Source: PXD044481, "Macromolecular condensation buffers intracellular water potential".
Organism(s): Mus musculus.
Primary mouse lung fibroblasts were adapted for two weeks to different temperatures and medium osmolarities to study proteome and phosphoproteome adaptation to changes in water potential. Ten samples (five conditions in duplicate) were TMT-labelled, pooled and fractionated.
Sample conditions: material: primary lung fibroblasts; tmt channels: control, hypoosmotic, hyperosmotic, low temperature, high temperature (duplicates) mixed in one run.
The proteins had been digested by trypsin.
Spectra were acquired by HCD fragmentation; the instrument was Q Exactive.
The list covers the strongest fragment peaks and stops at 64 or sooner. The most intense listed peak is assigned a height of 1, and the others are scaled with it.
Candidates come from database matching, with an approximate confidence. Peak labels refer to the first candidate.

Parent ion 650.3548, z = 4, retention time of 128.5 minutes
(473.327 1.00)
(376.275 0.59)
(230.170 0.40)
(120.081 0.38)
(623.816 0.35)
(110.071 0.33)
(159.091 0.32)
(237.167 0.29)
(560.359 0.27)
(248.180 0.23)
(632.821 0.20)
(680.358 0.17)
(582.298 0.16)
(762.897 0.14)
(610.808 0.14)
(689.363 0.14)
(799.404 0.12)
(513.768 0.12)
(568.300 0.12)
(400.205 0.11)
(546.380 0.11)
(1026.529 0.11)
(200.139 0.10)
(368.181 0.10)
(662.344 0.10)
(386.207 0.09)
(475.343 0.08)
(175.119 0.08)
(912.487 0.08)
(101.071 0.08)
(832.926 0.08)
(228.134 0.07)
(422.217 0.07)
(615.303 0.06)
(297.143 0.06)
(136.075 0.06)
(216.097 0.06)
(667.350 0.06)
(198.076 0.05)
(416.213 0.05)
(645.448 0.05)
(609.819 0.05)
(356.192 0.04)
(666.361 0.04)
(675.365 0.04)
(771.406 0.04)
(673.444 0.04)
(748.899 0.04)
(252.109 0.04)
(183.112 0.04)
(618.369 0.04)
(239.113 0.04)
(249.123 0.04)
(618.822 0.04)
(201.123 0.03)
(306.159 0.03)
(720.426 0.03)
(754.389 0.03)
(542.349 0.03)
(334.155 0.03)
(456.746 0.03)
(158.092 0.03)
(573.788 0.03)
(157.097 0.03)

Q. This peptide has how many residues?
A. 19 amino acid residues.

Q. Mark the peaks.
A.
- 376.275: y(1) +K(tmt)
- 473.327: y(2) +P
- 237.167: y(2)(2+)
- 560.359: y(3) +S
- 673.444: y(4) +L
- 662.344: b(5)
- 799.404: b(6) +H
- 400.205: b(6)(2+)
- 912.487: b(7) +I
- 456.746: b(7)(2+)
- 1026.529: b(8) +N
- 513.768: b(8)(2+)
- 582.298: b(9)(2+) +H
- 632.821: b(10)(2+) +T
- 422.217: b(10)(3+)
- 689.363: b(11)(2+) +I
- 762.897: b(12)(2+) +F
- 680.358: b(16)(3+)
- 542.349: y(3)-H2O
- 573.788: b(9)-NH3(2+)
- 623.816: b(10)-H2O(2+)
- 754.389: b(12)-NH3(2+)
- 771.406: a(6)
- 183.112: int(LS-H2O)
- 200.139: int(IN-CO)
- 201.123: int(LS)
- 216.097: int(TN)
- 228.134: int(IN)
- 239.113: int(HT)
- 252.109: int(NH)
- 306.159: int(FW-CO)
- 334.155: int(FW)
- 416.213: int(TNLS)
- 110.071: immonium H
- 120.081: immonium F
- 159.091: immonium W
- 230.170: intact tag

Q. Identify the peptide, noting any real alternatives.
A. (tmt)-FNGGGHINHTIFWTNLSPK(tmt)
Posterior probability: 99%
Alternative assignments: -